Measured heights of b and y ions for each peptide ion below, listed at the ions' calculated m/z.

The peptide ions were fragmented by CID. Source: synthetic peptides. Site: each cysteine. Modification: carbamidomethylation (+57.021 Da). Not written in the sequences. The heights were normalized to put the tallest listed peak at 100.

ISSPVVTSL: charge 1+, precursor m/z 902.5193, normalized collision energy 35
288.155 ... 1 [b3]
320.182 ... 2 [y3]
385.208 ... 1 [b4]
419.250 ... 7 [y4]
484.277 ... 29 [b5]
518.318 ... 19 [y5]
583.345 ... 44 [b6]
615.371 ... 100 [y6]
684.393 ... 50 [b7]
702.403 ... 51 [y7]
771.425 ... 27 [b8]
789.435 ... 5 [y8]

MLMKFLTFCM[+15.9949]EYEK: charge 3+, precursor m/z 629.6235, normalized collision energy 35
220.113 ... 1 [y3^2]
245.132 ... 8 [b2]
276.155 ... 1 [y2]
326.171 ... 1 [b5^2]
358.152 ... 2 [y5^2]
376.172 ... 3 [b3]
433.237 ... 4 [b7^2]
438.167 ... 5 [y6^2]
439.219 ... 3 [y3]
504.267 ... 1 [b4]
506.772 ... 2 [b8^2]
511.702 ... 11 [y7^2]
562.225 ... 12 [y8^2]
568.261 ... 7 [y4]
586.787 ... 4 [b9^2]
618.767 ... 6 [y9^2]
651.336 ... 1 [b5]
660.305 ... 4 [b10^2]
692.302 ... 4 [y10^2]
715.297 ... 5 [y5]
724.826 ... 2 [b11^2]
756.349 ... 10 [y11^2]
764.420 ... 7 [b6]
806.358 ... 2 [b12^2]
821.869 ... 100 [y12^2]
865.467 ... 7 [b7]
870.879 ... 6 [b13^2]
875.327 ... 15 [y6]
878.411 ... 41 [y13^2]
1012.536 ... 3 [b8]
1022.396 ... 5 [y7]
1123.443 ... 1 [y8]
1172.567 ... 1 [b9]
1236.527 ... 1 [y9]
1319.602 ... 1 [b10]
1383.596 ... 1 [y10]

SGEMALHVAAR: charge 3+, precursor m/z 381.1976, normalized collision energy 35
145.061 ... 15 [b2]
159.100 ... 1 [y3^2]
175.119 ... 1 [y1]
208.634 ... 1 [y4^2]
246.156 ... 3 [y2]
274.103 ... 14 [b3]
277.164 ... 6 [y5^2]
317.193 ... 3 [y3]
333.706 ... 13 [y6^2]
363.666 ... 4 [b7^2]
369.224 ... 39 [y7^2]
405.144 ... 3 [b4]
413.200 ... 1 [b8^2]
416.262 ... 5 [y4]
434.745 ... 64 [y8^2]
448.718 ... 1 [b9^2]
476.181 ... 2 [b5]
484.237 ... 1 [b10^2]
499.266 ... 100 [y9^2]
527.777 ... 48 [y10^2]
553.320 ... 2 [y5]
589.265 ... 2 [b6]
666.405 ... 1 [y6]
726.324 ... 1 [b7]
737.442 ... 1 [y7]
868.482 ... 1 [y8]

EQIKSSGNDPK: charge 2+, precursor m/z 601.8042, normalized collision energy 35
244.166 ... 72 [y2]
258.108 ... 3 [b2]
309.148 ... 1 [y6^2]
359.193 ... 4 [y3]
416.712 ... 2 [y8^2]
422.712 ... 1 [b8^2]
473.235 ... 8 [y4]
473.254 ... 8 [y9^2]
480.225 ... 6 [b9^2]
499.287 ... 2 [b4]
528.751 ... 2 [b10^2]
530.257 ... 11 [y5]
617.289 ... 6 [y6]
704.321 ... 17 [y7]
730.373 ... 3 [b7]
832.416 ... 9 [y8]
844.416 ... 6 [b8]
945.500 ... 5 [y9]
959.443 ... 100 [b9]
1056.496 ... 2 [b10]

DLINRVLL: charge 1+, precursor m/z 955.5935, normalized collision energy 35
342.202 ... 1 [b3]
344.254 ... 1 [y3]
456.245 ... 1 [b4]
500.355 ... 1 [y4]
612.346 ... 4 [b5]
614.398 ... 1 [y5]
711.415 ... 4 [b6]
727.482 ... 6 [y6]
824.499 ... 14 [b7]
840.567 ... 100 [y7]

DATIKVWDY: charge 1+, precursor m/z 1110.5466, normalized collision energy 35
401.203 ... 12 [b4]
483.187 ... 2 [y3]
529.298 ... 21 [b5]
582.256 ... 2 [y4]
628.366 ... 100 [b6]
710.351 ... 27 [y5]
814.446 ... 56 [b7]
823.435 ... 8 [y6]
924.483 ... 6 [y7]
929.473 ... 89 [b8]
995.520 ... 20 [y8]

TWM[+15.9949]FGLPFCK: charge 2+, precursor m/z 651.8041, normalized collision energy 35
288.134 ... 16 [b2]
307.143 ... 3 [y2]
361.189 ... 1 [y6^2]
435.170 ... 7 [b3]
454.212 ... 3 [y3]
508.241 ... 10 [y8^2]
551.265 ... 100 [y4]
582.238 ... 6 [b4]
601.280 ... 7 [y9^2]
639.260 ... 5 [b5]
664.349 ... 8 [y5]
721.370 ... 28 [y6]
752.344 ... 41 [b6]
849.396 ... 1 [b7]
868.439 ... 41 [y7]
996.465 ... 3 [b8]
1015.474 ... 60 [y8]
1156.495 ... 7 [b9]
1201.553 ... 1 [y9]

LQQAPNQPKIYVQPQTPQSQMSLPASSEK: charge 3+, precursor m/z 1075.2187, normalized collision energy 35
363.187 ... 1 [y3]
370.208 ... 1 [b3]
441.246 ... 4 [b4]
450.219 ... 2 [y4]
503.277 ... 1 [b9^2]
521.257 ... 1 [y5]
538.298 ... 1 [b5]
539.266 ... 1 [y10^2]
559.819 ... 1 [b10^2]
618.309 ... 50 [y6]
641.351 ... 1 [b11^2]
652.341 ... 1 [b6]
690.885 ... 1 [b12^2]
695.338 ... 13 [y13^2]
731.393 ... 7 [y7]
745.861 ... 9 [y14^2]
754.915 ... 9 [b13^2]
780.400 ... 6 [b7]
803.441 ... 2 [b14^2]
809.891 ... 1 [y15^2]
818.425 ... 10 [y8]
858.417 ... 100 [y16^2]
867.470 ... 5 [b15^2]
877.453 ... 1 [b8]
917.994 ... 11 [b16^2]
922.446 ... 8 [y17^2]
949.466 ... 9 [y9]
966.521 ... 1 [b17^2]
971.981 ... 1 [y18^2]
1005.548 ... 2 [b9]
1030.550 ... 4 [b18^2]
1053.512 ... 4 [y19^2]
1077.525 ... 1 [y10]
1110.054 ... 1 [y20^2]
1118.632 ... 3 [b10]
1138.095 ... 2 [b20^2]
1164.557 ... 8 [y11]
1174.102 ... 1 [y21^2]
1203.615 ... 8 [b21^2]
1222.628 ... 6 [y22^2]
1247.131 ... 6 [b22^2]
1281.695 ... 5 [b11]
1286.657 ... 5 [y23^2]
1292.615 ... 1 [y12]
1303.673 ... 48 [b23^2]
1343.679 ... 2 [y24^2]
1352.200 ... 1 [b24^2]
1380.763 ... 13 [b12]
1387.718 ... 3 [b25^2]
1389.668 ... 45 [y13]
1392.205 ... 22 [y25^2]
1427.724 ... 12 [y26^2]
1431.234 ... 3 [b26^2]
1474.750 ... 1 [b27^2]
1490.716 ... 11 [y14]
1491.753 ... 15 [y27^2]
1508.822 ... 54 [b13]
1539.272 ... 1 [b28^2]
1555.782 ... 1 [y28^2]
1605.875 ... 1 [b14]
1618.774 ... 1 [y15]
1715.827 ... 14 [y16]
1733.933 ... 3 [b15]
1834.981 ... 5 [b16]
1843.885 ... 1 [y17]
1932.034 ... 1 [b17]
1942.954 ... 1 [y18]

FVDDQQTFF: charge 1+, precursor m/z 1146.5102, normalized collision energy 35
362.171 ... 1 [b3]
414.202 ... 1 [y3]
477.198 ... 6 [b4]
542.261 ... 6 [y4]
605.257 ... 12 [b5]
670.320 ... 3 [y5]
733.315 ... 37 [b6]
785.346 ... 3 [y6]
834.363 ... 44 [b7]
900.373 ... 3 [y7]
981.431 ... 100 [b8]
999.442 ... 3 [y8]

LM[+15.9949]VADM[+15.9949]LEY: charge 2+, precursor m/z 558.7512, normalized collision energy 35
182.081 ... 36 [y1]
261.127 ... 3 [b2]
311.124 ... 8 [y2]
360.195 ... 11 [b3]
424.208 ... 9 [y3]
431.232 ... 8 [b4]
546.259 ... 8 [b5]
571.243 ... 5 [y4]
686.270 ... 7 [y5]
693.295 ... 15 [b6]
757.307 ... 5 [y6]
806.379 ... 21 [b7]
856.376 ... 2 [y7]
935.421 ... 100 [b8]
1003.411 ... 1 [y8]

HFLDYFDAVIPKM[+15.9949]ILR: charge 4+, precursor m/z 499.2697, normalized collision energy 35
175.119 ... 3 [y1]
201.147 ... 3 [y3^2]
226.144 ... 1 [y5^3]
257.126 ... 1 [b4^2]
258.495 ... 1 [y6^3]
274.665 ... 1 [y4^2]
285.135 ... 2 [b2]
288.203 ... 2 [y2]
296.190 ... 1 [y7^3]
329.212 ... 3 [y8^3]
338.658 ... 2 [b5^2]
338.712 ... 2 [y5^2]
352.891 ... 5 [y9^3]
387.239 ... 15 [y6^2]
391.234 ... 8 [y10^3]
398.219 ... 5 [b3]
401.287 ... 3 [y3]
412.192 ... 18 [b6^2]
440.257 ... 24 [y11^3]
443.781 ... 27 [y7^2]
469.706 ... 13 [b7^2]
493.315 ... 42 [y8^2]
494.611 ... 1 [y12^3]
505.224 ... 2 [b8^2]
513.246 ... 12 [b4]
528.834 ... 23 [y9^2]
548.323 ... 2 [y4]
554.759 ... 9 [b9^2]
569.625 ... 2 [b14^3]
586.347 ... 100 [y10^2]
607.320 ... 3 [b15^3]
611.301 ... 6 [b10^2]
619.671 ... 2 [y15^3]
659.827 ... 18 [b11^2]
659.881 ... 18 [y11^2]
676.309 ... 37 [b5]
676.417 ... 37 [y5]
723.874 ... 2 [b12^2]
741.413 ... 3 [y12^2]
773.470 ... 1 [y6]
797.392 ... 1 [b13^2]
823.377 ... 4 [b6]
855.468 ... 1 [y14^2]
886.554 ... 1 [y7]
910.476 ... 1 [b15^2]
938.404 ... 3 [b7]
1009.441 ... 1 [b8]
1108.510 ... 1 [b9]
1221.594 ... 1 [b10]

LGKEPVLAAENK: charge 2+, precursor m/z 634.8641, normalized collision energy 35
261.156 ... 6 [y2]
299.208 ... 9 [b3]
323.182 ... 1 [y6^2]
369.231 ... 1 [b7^2]
390.198 ... 1 [y3]
421.243 ... 1 [y8^2]
428.250 ... 55 [b4]
440.269 ... 1 [b9^2]
461.235 ... 9 [y4]
504.790 ... 1 [b10^2]
525.303 ... 1 [b5]
532.273 ... 10 [y5]
549.811 ... 18 [y10^2]
561.811 ... 1 [b11^2]
578.322 ... 13 [y11^2]
624.372 ... 5 [b6]
645.357 ... 6 [y6]
737.456 ... 7 [b7]
744.425 ... 2 [y7]
808.493 ... 8 [b8]
841.478 ... 100 [y8]
879.530 ... 4 [b9]
970.520 ... 28 [y9]
1008.572 ... 10 [b10]
1098.615 ... 1 [y10]
1122.615 ... 2 [b11]
1155.637 ... 1 [y11]

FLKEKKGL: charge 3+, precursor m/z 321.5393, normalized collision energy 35
132.102 ... 1 [y1]
159.113 ... 1 [y3^2]
189.123 ... 1 [y2]
195.131 ... 1 [b3^2]
223.160 ... 19 [y4^2]
259.652 ... 2 [b4^2]
261.160 ... 6 [b2]
287.682 ... 1 [y5^2]
317.218 ... 2 [y3]
323.700 ... 1 [b5^2]
351.729 ... 53 [y6^2]
387.747 ... 7 [b6^2]
389.255 ... 2 [b3]
408.271 ... 100 [y7^2]
416.258 ... 7 [b7^2]
445.313 ... 2 [y4]
518.297 ... 11 [b4]
574.356 ... 5 [y5]
646.392 ... 1 [b5]
702.451 ... 1 [y6]